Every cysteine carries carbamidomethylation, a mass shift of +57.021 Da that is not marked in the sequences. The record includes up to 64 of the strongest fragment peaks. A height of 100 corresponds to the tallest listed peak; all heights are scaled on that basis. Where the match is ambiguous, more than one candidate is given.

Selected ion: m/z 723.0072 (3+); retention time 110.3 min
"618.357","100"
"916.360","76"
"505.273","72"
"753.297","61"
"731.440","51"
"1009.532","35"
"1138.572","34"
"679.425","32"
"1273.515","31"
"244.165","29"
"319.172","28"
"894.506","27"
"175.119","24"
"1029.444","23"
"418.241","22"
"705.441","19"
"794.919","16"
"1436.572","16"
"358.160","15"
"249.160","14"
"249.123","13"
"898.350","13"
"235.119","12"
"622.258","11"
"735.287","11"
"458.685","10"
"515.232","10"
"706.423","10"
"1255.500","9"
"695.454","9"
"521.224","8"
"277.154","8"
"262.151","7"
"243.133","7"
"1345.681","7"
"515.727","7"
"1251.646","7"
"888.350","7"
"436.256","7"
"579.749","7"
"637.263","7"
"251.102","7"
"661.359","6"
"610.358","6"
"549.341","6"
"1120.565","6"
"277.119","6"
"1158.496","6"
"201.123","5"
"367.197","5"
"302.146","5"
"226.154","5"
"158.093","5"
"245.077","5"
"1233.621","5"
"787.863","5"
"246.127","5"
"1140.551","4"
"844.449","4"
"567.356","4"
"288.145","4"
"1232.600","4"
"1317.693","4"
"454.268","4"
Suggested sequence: HPASDGGMYIEDYIISVGSR 99%
Mods: none | Molecular formula: C94H143N25O32S | Calculated monoisotopic mass: 2166.0052 Da | Error: -2.5 ppm | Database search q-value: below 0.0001 | Protein: Uncharacterized protein (NEMVEDRAFT_v1g236748, A7RYG0) | Observed mass: 2166.000 Da | Stretches of unproven order: H1-P2, A3-G7
Peak annotations:
ion	m/z
y1-NH3	158.093
y1	175.119
int IS	201.123
b2	235.119
int IE	243.133
int ED	245.077
int YI-CO	249.160
y2	262.151
int YI	277.154
b3-H2O	288.145
y3-NH3	302.146
y3	319.172
int IED	358.160
y4	418.241
b9 2+	458.685
y5	505.273
b10 2+	515.232
int YIED	521.224
b11 2+	579.749
y6	618.357
b7	622.258
b12 2+	637.263
y7	731.440
b8-H2O	735.287
b8	753.297
y8	894.506
b9-H2O	898.350
b9	916.360
y9	1009.532
b10	1029.444
y10-H2O	1120.565
y10	1138.572
b11	1158.496
y11	1251.646
b12-H2O	1255.500
b12	1273.515
b13	1436.572

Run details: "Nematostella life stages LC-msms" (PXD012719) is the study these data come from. The sample was sourced from Nematostella vectensis. The peptides result from digestion with trypsin. Instrument: Q Exactive, HCD.